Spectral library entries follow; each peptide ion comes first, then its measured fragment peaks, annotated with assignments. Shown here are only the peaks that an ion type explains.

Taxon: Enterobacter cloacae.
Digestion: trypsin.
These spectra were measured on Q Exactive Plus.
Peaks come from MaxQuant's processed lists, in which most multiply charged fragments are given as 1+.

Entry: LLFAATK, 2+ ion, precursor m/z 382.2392
74.0609 (19) immonium T
84.0816 (156) immonium K-NH3
86.0972 (999) immonium L/I
120.0813 (279) immonium F
129.1026 (186) y1-H2O
130.0868 (69) y1-NH3
147.1130 (114) y1
173.0923 (22) AT internal
191.1187 (15) FA-CO internal
199.1809 (278) a2
219.1123 (36) FA internal
227.1756 (53) b2
230.1508 (22) y2-H2O
248.1609 (85) y2
290.1503 (25) FAA internal
319.1996 (59) y3
332.1982 (14) LFA internal
373.2329 (12) prec-H2O^2
390.2349 (63) y4
391.1987 (12) FAAT internal
537.3045 (262) y5
650.3882 (65) y6
ID confidence: confident